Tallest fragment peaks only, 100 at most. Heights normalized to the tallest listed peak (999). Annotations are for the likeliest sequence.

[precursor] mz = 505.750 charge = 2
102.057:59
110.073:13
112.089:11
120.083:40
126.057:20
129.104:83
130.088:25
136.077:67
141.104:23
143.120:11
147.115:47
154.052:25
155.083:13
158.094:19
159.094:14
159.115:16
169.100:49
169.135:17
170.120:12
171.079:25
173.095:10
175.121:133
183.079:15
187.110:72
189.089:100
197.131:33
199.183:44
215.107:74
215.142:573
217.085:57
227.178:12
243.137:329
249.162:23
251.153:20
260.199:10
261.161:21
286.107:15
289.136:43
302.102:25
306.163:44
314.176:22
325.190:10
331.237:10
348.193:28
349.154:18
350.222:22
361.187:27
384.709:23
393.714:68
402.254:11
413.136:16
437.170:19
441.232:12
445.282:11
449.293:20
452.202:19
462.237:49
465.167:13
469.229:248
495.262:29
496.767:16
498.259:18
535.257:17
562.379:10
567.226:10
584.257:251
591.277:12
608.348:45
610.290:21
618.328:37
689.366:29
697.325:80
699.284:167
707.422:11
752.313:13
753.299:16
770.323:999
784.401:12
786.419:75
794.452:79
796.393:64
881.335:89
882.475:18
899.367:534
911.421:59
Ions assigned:
mz,ion
147.12,y1
261.16,y2
348.19,y3
495.26,y4
610.29,y5
697.33,y6
796.39,y7
911.42,y8
215.11,b2
314.18,b3
129.10,y1-18
130.09,y1-17
187.11,a2
120.08,F immonium
Candidate sequences:
1. VDVSDFSNK, probability 90%
Calculated monoisotopic mass: 1009.4716 Da
Matched intensity: 12%
Order taken from the database: none
Likely co-fragmented peptide: IEADDYMR [z=2] - y1 175.12, b2 243.14, y2 306.16, y3 469.23, y4 584.26, y5 699.28, y6 770.32, y7 899.37

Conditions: Conditions of this sample: material: bacterial cells; medium: meat simulation medium; time: exponential growth phase. Digested with trypsin. For these measurements the instrument was Q Exactive HF-X and fragmentation was done by HCD.